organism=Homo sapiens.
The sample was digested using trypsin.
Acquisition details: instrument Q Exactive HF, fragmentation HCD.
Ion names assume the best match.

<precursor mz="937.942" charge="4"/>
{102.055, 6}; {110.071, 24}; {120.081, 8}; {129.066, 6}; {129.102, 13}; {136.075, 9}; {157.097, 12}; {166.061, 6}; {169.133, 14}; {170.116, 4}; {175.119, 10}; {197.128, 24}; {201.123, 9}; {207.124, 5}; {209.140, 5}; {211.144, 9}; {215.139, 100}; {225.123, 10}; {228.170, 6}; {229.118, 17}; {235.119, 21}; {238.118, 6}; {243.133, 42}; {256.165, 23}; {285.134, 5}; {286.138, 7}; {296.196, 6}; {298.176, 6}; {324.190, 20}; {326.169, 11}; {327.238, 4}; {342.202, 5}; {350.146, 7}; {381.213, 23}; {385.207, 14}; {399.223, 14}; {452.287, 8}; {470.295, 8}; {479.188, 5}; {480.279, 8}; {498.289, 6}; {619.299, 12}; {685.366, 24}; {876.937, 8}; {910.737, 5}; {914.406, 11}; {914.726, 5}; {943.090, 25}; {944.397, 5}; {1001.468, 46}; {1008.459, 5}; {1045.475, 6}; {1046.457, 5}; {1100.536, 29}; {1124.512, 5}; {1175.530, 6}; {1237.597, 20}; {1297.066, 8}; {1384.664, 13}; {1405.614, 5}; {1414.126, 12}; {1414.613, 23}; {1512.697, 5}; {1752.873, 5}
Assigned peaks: 175.119 -> y1 +R; 685.366 -> y5; 1001.468 -> y8 +SND; 1100.536 -> y9 +V; 1237.597 -> y10 +H; 619.299 -> y10++; 1384.664 -> y11 +F; 1752.873 -> y15; 876.937 -> y15++; 1124.512 -> y18++ +YC(cam)D(cam); 1297.066 -> y21++ +DET; 910.737 -> y22+++ +H; 1414.126 -> y23++ +P; 943.090 -> y23+++; 1008.459 -> y25+++ +PV; 243.133 -> b2 +EI; 342.202 -> b3 +V; 399.223 -> b4 +G; 498.289 -> b5 +V; 1405.614 -> y23-NH3++; 225.123 -> b2-H2O; 324.190 -> b3-H2O; 381.213 -> b4-H2O; 480.279 -> b5-H2O; 102.055 -> a1; 215.139 -> a2; 470.295 -> a5; 129.102 -> internal VG-CO; 157.097 -> internal VG; 169.133 -> internal PV-CO; 197.128 -> internal PV; 201.123 -> internal SL; 207.124 -> internal PH-CO; 229.118 -> internal VE; 235.119 -> internal PH; 256.165 -> internal VGV; 285.134 -> internal FH; 326.169 -> internal VEP; 350.146 -> internal PHD; 385.207 -> internal GVVE; 479.188 -> internal PHDE; 110.071 -> imm. H; 120.081 -> imm. F; 136.075 -> imm. Y
Leading candidate: EIVGVVEPVPHDETYC(cam)D(cam)PASLFHVSNDYSFIR
Reliability: 0.55
Runners-up: EIVGVVEPVPHDE(cam)TYC(cam)DPASLFHVSNDYSFIR (0.10); EIVGVVEPVPHD(cam)ETYC(cam)DPASLFHVSNDYSFIR (0.05)
Positional isomers that this scan does not fully resolve.